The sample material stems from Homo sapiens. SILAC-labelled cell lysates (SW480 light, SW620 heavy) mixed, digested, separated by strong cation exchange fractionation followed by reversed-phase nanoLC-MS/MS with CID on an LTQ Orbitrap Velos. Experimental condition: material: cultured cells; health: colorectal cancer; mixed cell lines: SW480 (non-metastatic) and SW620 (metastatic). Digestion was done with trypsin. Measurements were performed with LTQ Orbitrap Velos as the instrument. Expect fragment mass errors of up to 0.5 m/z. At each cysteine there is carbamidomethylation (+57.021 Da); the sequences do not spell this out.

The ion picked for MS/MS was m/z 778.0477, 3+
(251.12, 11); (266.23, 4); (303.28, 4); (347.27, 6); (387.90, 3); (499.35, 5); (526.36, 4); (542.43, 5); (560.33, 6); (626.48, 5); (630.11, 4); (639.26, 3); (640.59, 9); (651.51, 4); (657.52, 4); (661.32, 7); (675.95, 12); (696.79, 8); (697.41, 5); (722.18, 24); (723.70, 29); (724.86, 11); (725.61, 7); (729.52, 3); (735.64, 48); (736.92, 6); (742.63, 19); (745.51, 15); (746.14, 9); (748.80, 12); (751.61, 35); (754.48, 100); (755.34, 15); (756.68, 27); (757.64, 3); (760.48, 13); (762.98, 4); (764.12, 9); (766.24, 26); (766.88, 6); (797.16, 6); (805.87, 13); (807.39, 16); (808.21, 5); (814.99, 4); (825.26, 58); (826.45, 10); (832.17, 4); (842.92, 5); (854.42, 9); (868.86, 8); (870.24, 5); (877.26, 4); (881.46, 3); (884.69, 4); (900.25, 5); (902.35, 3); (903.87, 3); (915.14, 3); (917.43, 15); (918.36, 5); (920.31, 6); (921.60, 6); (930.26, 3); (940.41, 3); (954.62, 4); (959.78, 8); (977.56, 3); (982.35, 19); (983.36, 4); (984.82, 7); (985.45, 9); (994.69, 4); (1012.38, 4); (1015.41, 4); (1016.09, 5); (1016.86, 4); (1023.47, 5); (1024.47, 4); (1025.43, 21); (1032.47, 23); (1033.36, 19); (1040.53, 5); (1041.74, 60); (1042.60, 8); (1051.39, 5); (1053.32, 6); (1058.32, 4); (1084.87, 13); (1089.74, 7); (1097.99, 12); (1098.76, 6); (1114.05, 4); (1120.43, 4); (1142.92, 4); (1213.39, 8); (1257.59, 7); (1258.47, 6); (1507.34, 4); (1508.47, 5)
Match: HLNEIDLFHCIDPNDSKHK
ID confidence: 99%
Modified residues: only the fixed ones; Share of listed intensity explained: 45%; Backbone bonds with an ion: 10 of 18; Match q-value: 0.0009; Protein's organism: Homo sapiens
Assignments: [(825.26, "y7"), (940.41, "y8"), (1053.32, "y9"), (1213.39, "y10"), (675.95, "y11^2"), (805.87, "y13^2"), (1041.74, "y17^2"), (1097.99, "y18^2"), (251.12, "b2"), (722.18, "b6"), (982.35, "b8"), (560.33, "b9^2"), (640.59, "b10^2"), (696.79, "b11^2"), (754.48, "b12^2"), (917.43, "b15^2"), (1025.43, "b17^2"), (854.42, "y14-H2O^2"), (1032.47, "y17-H2O^2"), (745.51, "b12-H2O^2"), (807.39, "a7 or y7-H2O"), (1084.87, "b18-NH3^2 or b18-H2O^2"), (826.45, "y7 iso1"), (983.36, "b8 iso1")]